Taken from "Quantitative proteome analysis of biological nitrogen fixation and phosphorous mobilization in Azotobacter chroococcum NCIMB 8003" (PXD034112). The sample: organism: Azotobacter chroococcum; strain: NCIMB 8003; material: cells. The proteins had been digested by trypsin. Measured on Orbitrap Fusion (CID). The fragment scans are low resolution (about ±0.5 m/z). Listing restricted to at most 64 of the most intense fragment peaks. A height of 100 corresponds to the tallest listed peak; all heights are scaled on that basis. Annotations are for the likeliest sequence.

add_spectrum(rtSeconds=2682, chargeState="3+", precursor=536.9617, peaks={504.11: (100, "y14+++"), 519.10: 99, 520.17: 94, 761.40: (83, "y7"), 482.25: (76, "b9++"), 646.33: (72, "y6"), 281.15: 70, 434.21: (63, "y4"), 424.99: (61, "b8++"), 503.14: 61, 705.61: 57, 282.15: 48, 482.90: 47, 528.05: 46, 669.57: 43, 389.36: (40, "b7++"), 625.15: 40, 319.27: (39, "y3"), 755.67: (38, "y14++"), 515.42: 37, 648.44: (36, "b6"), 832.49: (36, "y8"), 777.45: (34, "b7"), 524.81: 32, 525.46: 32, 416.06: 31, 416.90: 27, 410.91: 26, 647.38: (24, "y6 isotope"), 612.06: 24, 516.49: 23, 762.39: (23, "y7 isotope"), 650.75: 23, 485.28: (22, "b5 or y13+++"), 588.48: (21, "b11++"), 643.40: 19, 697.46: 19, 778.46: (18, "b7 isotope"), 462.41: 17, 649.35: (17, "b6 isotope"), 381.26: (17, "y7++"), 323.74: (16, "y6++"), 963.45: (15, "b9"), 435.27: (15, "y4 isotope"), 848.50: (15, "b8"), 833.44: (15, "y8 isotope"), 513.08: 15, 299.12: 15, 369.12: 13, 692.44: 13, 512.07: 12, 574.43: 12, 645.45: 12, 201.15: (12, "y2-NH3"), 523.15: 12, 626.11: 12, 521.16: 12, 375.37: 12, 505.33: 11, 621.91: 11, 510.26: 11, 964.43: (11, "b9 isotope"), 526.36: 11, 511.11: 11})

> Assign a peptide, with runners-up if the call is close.
VGKSLYEADLVDTAK
Conf.: confident

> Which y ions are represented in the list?
y3, y4, y6, y7, y8 and y14.

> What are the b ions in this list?
b6, b7, b8, b9 and b11.

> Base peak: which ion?
m/z 504.11 is identified as y14+++, representing the last 14 residues (GKSLYEADLVDTAK), charge 3+.

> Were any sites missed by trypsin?
1 altogether: after K3.